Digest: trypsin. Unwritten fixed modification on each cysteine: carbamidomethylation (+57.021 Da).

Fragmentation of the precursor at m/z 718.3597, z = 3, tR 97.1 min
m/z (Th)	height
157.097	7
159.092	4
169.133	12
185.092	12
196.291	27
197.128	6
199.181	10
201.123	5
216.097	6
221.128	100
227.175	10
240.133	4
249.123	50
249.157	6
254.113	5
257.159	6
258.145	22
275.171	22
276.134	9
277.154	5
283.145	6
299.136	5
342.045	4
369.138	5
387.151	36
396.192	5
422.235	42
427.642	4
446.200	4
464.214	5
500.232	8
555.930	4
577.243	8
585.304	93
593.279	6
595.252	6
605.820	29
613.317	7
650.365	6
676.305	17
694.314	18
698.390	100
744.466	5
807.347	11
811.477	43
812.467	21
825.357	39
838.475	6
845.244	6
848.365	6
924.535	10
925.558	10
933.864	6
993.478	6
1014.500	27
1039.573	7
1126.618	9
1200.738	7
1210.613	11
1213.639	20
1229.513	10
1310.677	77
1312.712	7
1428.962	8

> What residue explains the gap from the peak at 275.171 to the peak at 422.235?
Subtraction gives 147.064, which matches the residue mass of phenylalanine (F) (147.068).

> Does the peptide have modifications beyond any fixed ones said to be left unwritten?
No, none.

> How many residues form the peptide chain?
The peptide is 19 residues long.

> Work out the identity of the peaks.
m/z 157.097: int. PS-CO
m/z 185.092: int. PS
m/z 199.181: int. LL-CO
m/z 216.097: int. TGG
m/z 221.128: a2
m/z 227.175: int. LL
m/z 249.123: b2
m/z 249.157: int. LY-CO
m/z 257.159: y2-H2O
m/z 258.145: y2-NH3
m/z 275.171: y2
m/z 276.134: int. FQ
m/z 277.154: int. LY
m/z 387.151: int. PSSD
m/z 396.192: b3
m/z 422.235: y3
m/z 500.232: int. PSSDL
m/z 585.304: y4
m/z 593.279: b6-H2O
m/z 613.317: int. PSSDLL
m/z 694.314: b7-H2O
m/z 698.390: y5
m/z 811.477: y6
m/z 825.357: b8-H2O
m/z 1039.573: y8
m/z 1126.618: y9
m/z 1213.639: y10
m/z 1229.513: b12
m/z 1310.677: y11

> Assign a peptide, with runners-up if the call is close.
TFFTGGTMPSSDLLLYFQK (confidence 0.99)

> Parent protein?
Uncharacterized protein (SMACR_04504, A0A8S9A058), residues 312 to 330.

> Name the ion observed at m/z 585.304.
Peak m/z 585.304 -> y4: the last 4 residues (YFQK), charge 1+.

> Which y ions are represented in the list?
y2, y3, y4, y5, y6, y8, y9, y10 and y11.

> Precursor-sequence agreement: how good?
The error is +1.0 ppm, given a calculated m/z of 718.3590.